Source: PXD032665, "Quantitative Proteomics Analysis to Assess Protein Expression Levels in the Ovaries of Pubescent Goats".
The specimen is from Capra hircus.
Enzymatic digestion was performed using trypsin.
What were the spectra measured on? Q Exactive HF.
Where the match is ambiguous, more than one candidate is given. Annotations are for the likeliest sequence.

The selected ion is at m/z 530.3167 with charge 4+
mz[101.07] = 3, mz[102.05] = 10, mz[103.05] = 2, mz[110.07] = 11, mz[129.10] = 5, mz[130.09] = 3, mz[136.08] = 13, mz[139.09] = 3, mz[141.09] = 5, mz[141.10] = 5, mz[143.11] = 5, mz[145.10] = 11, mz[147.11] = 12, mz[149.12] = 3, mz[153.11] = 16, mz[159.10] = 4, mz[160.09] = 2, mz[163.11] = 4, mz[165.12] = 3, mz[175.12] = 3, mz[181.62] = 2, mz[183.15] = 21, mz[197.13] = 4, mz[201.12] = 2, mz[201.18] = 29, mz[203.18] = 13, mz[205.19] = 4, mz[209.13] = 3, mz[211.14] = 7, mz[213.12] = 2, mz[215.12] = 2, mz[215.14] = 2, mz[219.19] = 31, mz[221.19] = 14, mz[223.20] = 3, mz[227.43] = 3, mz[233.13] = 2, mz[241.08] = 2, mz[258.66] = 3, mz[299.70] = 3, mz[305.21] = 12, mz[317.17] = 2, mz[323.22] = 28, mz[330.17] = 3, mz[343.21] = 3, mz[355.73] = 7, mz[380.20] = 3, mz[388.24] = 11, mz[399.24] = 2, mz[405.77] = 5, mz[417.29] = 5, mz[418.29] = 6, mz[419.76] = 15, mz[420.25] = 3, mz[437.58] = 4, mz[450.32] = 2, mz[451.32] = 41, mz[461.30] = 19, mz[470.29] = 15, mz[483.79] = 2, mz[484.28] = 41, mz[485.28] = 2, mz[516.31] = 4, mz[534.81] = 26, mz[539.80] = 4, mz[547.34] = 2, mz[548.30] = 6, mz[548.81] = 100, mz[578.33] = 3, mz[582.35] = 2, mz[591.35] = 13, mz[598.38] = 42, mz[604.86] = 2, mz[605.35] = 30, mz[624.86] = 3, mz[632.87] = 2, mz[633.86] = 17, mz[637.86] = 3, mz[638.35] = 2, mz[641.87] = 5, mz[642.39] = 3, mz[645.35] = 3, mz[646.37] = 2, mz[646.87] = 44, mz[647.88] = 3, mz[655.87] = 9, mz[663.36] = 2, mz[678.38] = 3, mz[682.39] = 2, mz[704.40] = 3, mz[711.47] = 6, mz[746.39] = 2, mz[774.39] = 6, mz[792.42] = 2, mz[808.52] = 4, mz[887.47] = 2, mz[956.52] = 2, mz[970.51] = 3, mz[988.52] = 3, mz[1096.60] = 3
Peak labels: imm(E) (102.05); y2^2+ (299.70); y1 (451.32); b7^2+ (534.81); b8-H2O^2+ (582.35); b8^2+ (591.35); y2 (598.38); b9-H2O^2+ (646.87); b9^2+ (655.87); b10^2+ (704.40); y3 (711.47); y4 (808.52)
Match: (itraq8)-GPNPRELLEPLFK(itraq8) (confident, 99%)
Formula: C84[13C]14H160N24[15N]2O25; Theoretical neutral mass: 2117.2458 Da; Precursor mass error: -3.8 ppm; Intensity explained: 23%; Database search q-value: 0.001; Order not shown by the fragments: G1-L7